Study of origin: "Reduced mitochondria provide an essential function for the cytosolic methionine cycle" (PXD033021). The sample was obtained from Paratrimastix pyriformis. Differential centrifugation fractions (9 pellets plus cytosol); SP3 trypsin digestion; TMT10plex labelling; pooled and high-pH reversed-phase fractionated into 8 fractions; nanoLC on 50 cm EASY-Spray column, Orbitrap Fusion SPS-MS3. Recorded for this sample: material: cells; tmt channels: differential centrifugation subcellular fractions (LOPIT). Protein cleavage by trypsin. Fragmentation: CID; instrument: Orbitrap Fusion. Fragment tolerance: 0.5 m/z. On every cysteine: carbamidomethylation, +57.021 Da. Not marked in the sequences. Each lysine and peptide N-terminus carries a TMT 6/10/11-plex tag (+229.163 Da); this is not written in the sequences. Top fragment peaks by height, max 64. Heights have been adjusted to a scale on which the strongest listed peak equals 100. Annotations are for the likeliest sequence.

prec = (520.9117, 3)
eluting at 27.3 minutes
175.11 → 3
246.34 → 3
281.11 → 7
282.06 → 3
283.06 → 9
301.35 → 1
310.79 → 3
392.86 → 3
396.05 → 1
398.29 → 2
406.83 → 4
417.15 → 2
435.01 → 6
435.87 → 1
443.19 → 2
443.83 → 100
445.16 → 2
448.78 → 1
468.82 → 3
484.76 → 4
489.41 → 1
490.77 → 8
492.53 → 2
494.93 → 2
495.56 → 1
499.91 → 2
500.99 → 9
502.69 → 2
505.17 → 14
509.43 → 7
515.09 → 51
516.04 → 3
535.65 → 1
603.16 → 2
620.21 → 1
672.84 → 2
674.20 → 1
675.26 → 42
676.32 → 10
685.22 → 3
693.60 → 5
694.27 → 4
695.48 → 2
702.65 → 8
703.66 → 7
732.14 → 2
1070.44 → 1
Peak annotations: 443.83 (y_6++); 515.09 (precursor-H2O+++); 675.26 (b_4+); 676.32 (b_4+ isotope); 500.99 (y_7++); 406.83 (b_5++); 175.11 (y_1+); 310.79 (y_4++); 246.34 (y_3++); 1070.44 (b_7+)
Proposed peptide: GICDHEECRR [very strong]
Modifications: only the fixed ones
Monoisotopic mass: 1559.7136 Da
Backbone bonds with an ion: 6 of 9
Protein match: 40S ribosomal protein S15a (PAPYR_7489, A0ABQ8UJZ8)
Position in protein: 109-118
Protein's organism: Paratrimastix pyriformis
Observed mass: 1559.713 Da
Residues the ladder does not order: G1-C3, C8-R9